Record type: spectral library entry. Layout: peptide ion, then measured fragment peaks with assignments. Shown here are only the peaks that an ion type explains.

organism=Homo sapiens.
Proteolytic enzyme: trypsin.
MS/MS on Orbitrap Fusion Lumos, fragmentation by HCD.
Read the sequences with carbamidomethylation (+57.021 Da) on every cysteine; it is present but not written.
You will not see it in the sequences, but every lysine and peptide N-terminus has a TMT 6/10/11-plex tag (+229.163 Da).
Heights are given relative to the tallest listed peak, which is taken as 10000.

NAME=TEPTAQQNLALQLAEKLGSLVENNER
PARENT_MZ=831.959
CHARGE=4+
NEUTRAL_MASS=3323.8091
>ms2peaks
- 175.119,2359 [y1+]
- 200.103,1224 [int. AQ]
- 230.170,5059 [tag ion]
- 242.149,1465 [int. LQ]
- 243.109,1957 [int. QN]
- 257.124,1214 [int. QQ]
- 331.217,1045 [b1+]
- 371.169,1031 [int. QQN]
- 429.230,1475 [int. SLVE]
- 460.261,7485 [b2+]
- 487.305,1037 [int. EK]
- 532.246,2771 [y4+]
- 558.344,1702 [int. AEK]
- 640.348,3980 [b4-H2O+]
- 658.361,8379 [b4+]
- 661.289,2072 [y5+]
- 671.429,2092 [int. LAEK]
- 701.401,2655 [a5+]
- 729.397,9925 [b5+]
- 744.421,2613 [y11++]
- 760.358,3573 [y6+]
- 808.943,2316 [y12++]
- 829.455,1536 [a6+]
- 844.461,5983 [y13++]
- 844.963,7948 [y13++ iso1]
- 857.456,9402 [b6+]
- 873.450,1167 [y7+]
- 901.002,5740 [y14++]
- 901.506,6963 [y14++ iso1]
- 956.527,3296 [y15-NH3++]
- 960.477,2324 [y8+]
- 965.033,4421 [y15++]
- 965.533,6990 [y15++ iso1]
- 985.514,2625 [b7+]
- 1017.495,6699 [y9+]
- 1021.575,5913 [y16++]
- 1022.075,10000 [y16++ iso1]
- 1057.093,7620 [y17++]
- 1099.553,3174 [b8+]
- 1130.583,2454 [y10+]
- 1170.667,1509 [y19++]
- 1283.668,1439 [b10+]
- 1284.679,1512 [b10+ iso1]
//
Chance of being right: 0.99

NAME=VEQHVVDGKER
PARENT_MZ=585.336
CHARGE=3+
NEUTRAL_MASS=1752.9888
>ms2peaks
- 110.071,2558 [H immonium]
- 175.119,3308 [y1+]
- 230.170,7093 [tag ion]
- 329.239,940 [b1+]
- 359.724,10000 [y4++]
- 362.203,3376 [b4++]
- 411.738,1154 [b5++]
- 458.281,1884 [b2+]
- 544.328,1419 [int. GKE]
- 576.327,1015 [y8-NH3++]
- 579.662,980 [precursor-NH3+++]
- 648.868,899 [y9++]
- 659.355,1874 [int. DGKE]
- 713.378,1756 [y10++]
- 718.438,2224 [y4+]
- 790.439,1788 [b10++]
- 816.431,1374 [y5-NH3+]
- 833.467,1025 [y5+]
- 915.506,1017 [y6-NH3+]
- 932.533,2680 [y6+]
- 1031.599,1069 [y7+]
- 1036.558,3250 [b7+]
//
Chance of being right: 0.99

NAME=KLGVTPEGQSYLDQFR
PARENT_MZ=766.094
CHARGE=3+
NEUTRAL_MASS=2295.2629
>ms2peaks
- 120.080,963 [F immonium]
- 136.075,1730 [Y immonium]
- 175.118,2755 [y1+]
- 199.107,1440 [int. TP]
- 227.102,1740 [int. PE]
- 230.169,6664 [tag ion]
- 284.124,1184 [int. PEG]
- 294.216,1370 [b1++]
- 305.160,977 [y2-NH3+]
- 379.270,9012 [b3++]
- 428.803,7219 [b4++]
- 450.245,10000 [y3+]
- 470.322,1880 [b5-H2O++]
- 479.328,7903 [b5++]
- 565.271,1749 [y4+]
- 587.427,2071 [b1+]
- 592.376,3171 [b7++]
- 620.883,1411 [b8++]
- 670.316,1131 [y11++]
- 678.356,1821 [y5+]
- 684.911,1825 [b9++]
- 685.414,2101 [b9++ iso1]
- 700.504,991 [b2+]
- 719.425,994 [b10-H2O++]
- 719.921,1387 [b10-NH3++]
- 728.429,1903 [b10++]
- 728.932,2534 [b10++ iso1]
- 757.526,3503 [b3+]
- 760.424,2299 [precursor-NH3+++]
- 828.607,2601 [a4+]
- 841.422,2126 [y6+]
- 856.598,3589 [b4+]
- 924.020,1215 [b13++]
- 924.518,2065 [b13++ iso1]
- 928.449,4027 [y7+]
- 929.645,969 [a5+]
- 957.643,3040 [b5+]
- 1113.527,6444 [y9+]
- 1242.572,2390 [y10+]
- 1322.605,1304 [y11-NH3+]
- 1339.619,6410 [y11+]
- 1440.661,1612 [y12+]
//
Chance of being right: 0.99

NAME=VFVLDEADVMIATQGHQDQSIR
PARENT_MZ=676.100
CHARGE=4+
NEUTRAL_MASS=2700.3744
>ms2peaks
- 110.071,3445 [H immonium]
- 120.080,4485 [F immonium]
- 175.118,2539 [y1+]
- 201.124,1085 [int. SI]
- 229.119,1808 [int. LD]
- 230.170,5430 [tag ion]
- 245.077,2854 [int. DE]
- 329.239,1849 [b1+]
- 346.144,1113 [int. DVM]
- 431.140,1216 [int. DEAD]
- 442.222,1622 [y7++]
- 476.308,5269 [b2+]
- 503.294,2886 [y4+]
- 526.250,1505 [y9-NH3++]
- 575.376,10000 [b3+]
- 585.287,3127 [y10++]
- 611.801,1396 [y11-H2O++]
- 618.323,1785 [y5+]
- 620.806,3870 [y11++]
- 688.459,5977 [b4+]
- 742.871,4023 [y13++]
- 746.384,2791 [y6+]
- 792.406,1497 [y14++]
- 803.485,9492 [b5+]
- 883.442,2389 [y7+]
- 932.526,3362 [b6+]
- 940.458,5693 [y8+]
- 1051.497,1534 [y9-NH3+]
- 1068.520,2739 [y9+]
- 1118.589,7529 [b8+]
- 1169.566,2805 [y10+]
- 1240.596,3672 [y11+]
- 1353.692,1017 [y12+]
//
Chance of being right: 0.99

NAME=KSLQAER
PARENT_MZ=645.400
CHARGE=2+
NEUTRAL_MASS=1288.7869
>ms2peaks
- 158.092,367 [y1-NH3+]
- 175.118,5138 [y1+]
- 230.169,1875 [tag ion]
- 375.198,539 [y3+]
- 458.304,2048 [b4++]
- 493.824,1365 [b5++]
- 558.343,2362 [b6++]
- 587.429,1318 [b1+]
- 636.393,1694 [precursor-H2O++]
- 636.887,10000 [precursor-NH3++]
- 674.456,405 [b2+]
- 703.372,1376 [y6+]
- 787.544,753 [b3+]
- 915.598,1066 [b4+]
- 986.639,1085 [b5+]
- 1087.681,945 [a6+]
- 1115.666,3886 [b6+]
//
Chance of being right: 0.98